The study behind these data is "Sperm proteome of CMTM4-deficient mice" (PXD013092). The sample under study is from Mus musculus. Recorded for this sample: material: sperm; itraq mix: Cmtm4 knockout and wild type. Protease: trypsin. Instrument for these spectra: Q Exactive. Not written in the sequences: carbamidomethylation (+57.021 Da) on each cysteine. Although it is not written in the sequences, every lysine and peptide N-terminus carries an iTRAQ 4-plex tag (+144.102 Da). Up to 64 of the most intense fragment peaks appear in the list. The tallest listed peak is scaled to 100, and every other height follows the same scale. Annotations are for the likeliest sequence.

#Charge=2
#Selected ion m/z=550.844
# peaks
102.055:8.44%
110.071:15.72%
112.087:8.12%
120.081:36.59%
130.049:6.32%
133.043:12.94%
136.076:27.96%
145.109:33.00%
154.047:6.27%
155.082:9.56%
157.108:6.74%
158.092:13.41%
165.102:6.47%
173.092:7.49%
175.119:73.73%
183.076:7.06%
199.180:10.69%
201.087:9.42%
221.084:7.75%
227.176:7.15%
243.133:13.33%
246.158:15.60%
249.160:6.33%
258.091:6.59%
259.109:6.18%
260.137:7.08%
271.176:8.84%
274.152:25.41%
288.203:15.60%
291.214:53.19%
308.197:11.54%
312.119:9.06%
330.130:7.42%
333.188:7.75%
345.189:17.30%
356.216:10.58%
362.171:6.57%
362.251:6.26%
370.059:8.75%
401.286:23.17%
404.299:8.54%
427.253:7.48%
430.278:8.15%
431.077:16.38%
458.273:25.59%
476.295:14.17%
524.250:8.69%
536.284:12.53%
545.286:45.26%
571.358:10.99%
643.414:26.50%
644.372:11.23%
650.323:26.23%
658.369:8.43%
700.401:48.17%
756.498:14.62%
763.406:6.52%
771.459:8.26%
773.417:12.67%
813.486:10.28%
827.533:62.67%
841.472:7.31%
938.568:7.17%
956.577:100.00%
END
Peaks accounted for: 175.119 [y1], 827.533 [y7], 700.401 [b5], 145.109 [tag ion], 643.414 [y5], 458.273 [b3], 274.152 [b1], 401.286 [y3], 345.189 [b2], 246.158 [a1], 288.203 [y2], 756.498 [y6], 158.092 [y1-NH3], 571.358 [b4], 356.216 [LLE internal], 813.486 [b6], 271.176 [y2-NH3], 102.055 [imm. E], 430.278 [a3], 112.087 [imm. R-NH3], 427.253 [ALLE internal], 157.108 [y1-H2O]
Shortlist:
1. EALLELLR	confident, 99%
Modifications: only the fixed ones
Explained intensity: 44%
Cleavages seen: 7 of 7
Species: Mus musculus
Neutral mass: 1099.673 Da
Order taken from the database: none